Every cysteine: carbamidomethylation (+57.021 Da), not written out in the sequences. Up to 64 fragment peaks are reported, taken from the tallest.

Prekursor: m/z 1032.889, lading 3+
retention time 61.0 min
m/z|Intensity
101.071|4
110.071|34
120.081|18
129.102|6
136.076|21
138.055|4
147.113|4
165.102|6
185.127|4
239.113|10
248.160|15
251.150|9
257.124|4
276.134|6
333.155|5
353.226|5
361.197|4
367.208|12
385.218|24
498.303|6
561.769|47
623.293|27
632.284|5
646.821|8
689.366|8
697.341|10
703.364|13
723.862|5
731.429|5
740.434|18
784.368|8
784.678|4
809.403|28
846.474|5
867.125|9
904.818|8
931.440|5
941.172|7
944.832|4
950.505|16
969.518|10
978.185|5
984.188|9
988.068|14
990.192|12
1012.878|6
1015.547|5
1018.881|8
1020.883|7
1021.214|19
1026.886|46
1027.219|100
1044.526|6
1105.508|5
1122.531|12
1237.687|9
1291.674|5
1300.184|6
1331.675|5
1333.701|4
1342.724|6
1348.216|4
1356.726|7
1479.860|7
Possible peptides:
1. FGRFDREVDIGIPDATGRLEILQIHTK (prob. 90%)
Mods: none | Intensity explained: 68% | Source protein: Transitional endoplasmic reticulum ATPase (VCP, P55072) | Position in protein: 360-386 | Organism: Homo sapiens
Peak assignments: 1027.219 = precursor-NH3^3+ | 561.769 = b9^2+ | 1026.886 = precursor-H2O^3+ | 110.071 = immonium H | 809.403 = b14^2+ | 623.293 = b5 | 385.218 = y3 | 740.434 = y13^2+ | 120.081 = immonium F | 248.160 = y2 | 988.068 = y18^2+ | 703.364 = b12^2+ | 1122.531 = b9 | 367.208 = y3-H2O | 239.113 = HT internal | 251.150 = IH internal | 1237.687 = y22^2+ | 646.821 = b11^2+ | 1479.860 = y13 | 1356.726 = b24^2+ | 129.102 = y1-H2O | 498.303 = y4 | 1300.184 = b23^2+ | 846.474 = y15^2+ | 1105.508 = b9-NH3 | 731.429 = y13-H2O^2+ | 1291.674 = b23-NH3^2+ | 1348.216 = b24-NH3^2+ | 147.113 = y1 | 101.071 = immonium Q | 361.197 = b3

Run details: Derived from Homo sapiens. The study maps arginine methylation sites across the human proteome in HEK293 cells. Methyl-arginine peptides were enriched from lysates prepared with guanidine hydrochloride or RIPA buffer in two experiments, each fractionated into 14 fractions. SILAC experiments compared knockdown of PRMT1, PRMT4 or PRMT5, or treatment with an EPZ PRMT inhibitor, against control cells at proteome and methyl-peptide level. Recorded for this sample: strain: HEK293; material: cells; extract: total proteome; method: SILAC labelling; fraction: 01. Peptides were generated by digestion with trypsin. For these spectra the fragmentation method was HCD.